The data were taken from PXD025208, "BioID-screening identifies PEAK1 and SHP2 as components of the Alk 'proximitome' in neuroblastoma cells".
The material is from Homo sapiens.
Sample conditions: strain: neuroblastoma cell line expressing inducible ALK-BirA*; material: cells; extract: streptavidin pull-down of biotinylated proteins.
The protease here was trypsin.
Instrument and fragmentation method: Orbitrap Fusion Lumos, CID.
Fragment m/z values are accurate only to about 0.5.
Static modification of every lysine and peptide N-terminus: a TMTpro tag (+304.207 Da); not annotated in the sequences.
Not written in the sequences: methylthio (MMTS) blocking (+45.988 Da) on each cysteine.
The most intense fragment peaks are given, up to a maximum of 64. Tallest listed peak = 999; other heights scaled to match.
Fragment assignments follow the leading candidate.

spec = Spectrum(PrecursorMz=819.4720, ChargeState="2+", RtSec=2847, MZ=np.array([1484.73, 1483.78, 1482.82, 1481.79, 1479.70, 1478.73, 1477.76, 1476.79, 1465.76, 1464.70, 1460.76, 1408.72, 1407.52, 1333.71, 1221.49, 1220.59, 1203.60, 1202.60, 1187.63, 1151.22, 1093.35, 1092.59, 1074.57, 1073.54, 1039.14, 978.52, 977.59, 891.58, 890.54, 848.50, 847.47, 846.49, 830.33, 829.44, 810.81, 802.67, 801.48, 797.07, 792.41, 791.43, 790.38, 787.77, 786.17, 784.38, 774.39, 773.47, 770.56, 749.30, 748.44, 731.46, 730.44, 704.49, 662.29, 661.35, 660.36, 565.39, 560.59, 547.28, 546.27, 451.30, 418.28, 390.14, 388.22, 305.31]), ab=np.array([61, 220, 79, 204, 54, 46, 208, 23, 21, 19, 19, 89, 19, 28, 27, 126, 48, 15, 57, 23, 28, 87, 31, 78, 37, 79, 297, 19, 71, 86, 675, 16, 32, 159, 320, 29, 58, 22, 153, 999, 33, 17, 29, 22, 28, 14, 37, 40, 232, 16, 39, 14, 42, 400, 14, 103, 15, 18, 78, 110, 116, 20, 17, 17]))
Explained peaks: y1 +K 451.30, y2 +N 565.39, y4 +PE 791.43, y5 +V 890.54, y6 +S 977.59, y7 +D 1092.59, y8 +Q 1220.59, b1 +L 418.28, b2 +Q 546.27, b3 +D 661.35, b4 +S 748.44, b5 +V 847.47, b7 +PE 1073.54, b8 +N 1187.63, y4-H2O 773.47, y4-NH3 774.39, y8-H2O 1202.60, y8-NH3 1203.60, b4-H2O 730.44, b5-H2O 829.44, prec-H2O^2 810.81, b3 iso1 662.29, b4 iso1 749.30, y4 iso1 792.41, b5-H2O iso1 830.33, b5 iso1 848.50, y5 iso1 891.58, y6 iso1 978.52, y8 iso1 1221.49
First choice: LQDSVPENK 0.99
Modified residues: only the fixed ones; Formula: C59[13C]14H122N14[15N]4O23; Calculated mass: 1636.9281 Da; Bond coverage: 7 of 8; Species: Homo sapiens; Order taken from the database: P6-E7